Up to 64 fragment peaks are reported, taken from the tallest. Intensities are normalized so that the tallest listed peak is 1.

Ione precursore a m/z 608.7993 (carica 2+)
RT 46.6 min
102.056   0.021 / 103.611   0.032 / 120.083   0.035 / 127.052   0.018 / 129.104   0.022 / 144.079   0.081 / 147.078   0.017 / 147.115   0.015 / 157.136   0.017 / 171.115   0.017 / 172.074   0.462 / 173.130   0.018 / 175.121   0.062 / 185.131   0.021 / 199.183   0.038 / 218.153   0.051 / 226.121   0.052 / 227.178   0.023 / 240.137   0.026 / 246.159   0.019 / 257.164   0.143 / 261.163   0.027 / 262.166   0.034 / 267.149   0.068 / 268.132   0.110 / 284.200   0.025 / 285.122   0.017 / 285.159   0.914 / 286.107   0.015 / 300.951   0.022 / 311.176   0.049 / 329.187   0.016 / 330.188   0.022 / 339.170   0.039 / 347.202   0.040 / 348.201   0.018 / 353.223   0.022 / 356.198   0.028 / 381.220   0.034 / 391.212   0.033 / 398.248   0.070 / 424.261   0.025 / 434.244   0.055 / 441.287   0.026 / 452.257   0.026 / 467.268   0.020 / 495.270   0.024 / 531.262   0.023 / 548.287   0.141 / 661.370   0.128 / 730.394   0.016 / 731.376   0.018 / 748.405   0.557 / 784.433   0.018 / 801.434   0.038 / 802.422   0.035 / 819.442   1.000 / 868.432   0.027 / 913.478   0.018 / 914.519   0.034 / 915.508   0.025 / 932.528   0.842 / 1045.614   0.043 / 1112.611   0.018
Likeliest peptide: SSEEFIDYVK (confidence 0.90)
PTMs: none
Chemical formula: C55H81N11O20
Mass error: +14.9 ppm
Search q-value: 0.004
Protein: endopeptidase La (RAK27_16835, A0AAW9K6K3)
Species: Carnobacterium maltaromaticum
Observed mass: 1215.584 Da
Order taken from the database: S1-E3, F5-V9
Ions assigned:
147.115 y(1) +K
784.433 y(6)
913.478 y(7) +E
129.104 y(1)-H2O
286.107 b(3)-H2O
147.078 a(2)
102.056 imm(E)
120.083 imm(F)

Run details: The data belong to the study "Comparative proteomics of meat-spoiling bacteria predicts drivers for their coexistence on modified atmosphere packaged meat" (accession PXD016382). Sample details: material: bacterial cells; medium: meat simulation medium; time: exponential growth phase. Protease used: trypsin. Instrument: Q Exactive HF-X (fragmentation by HCD).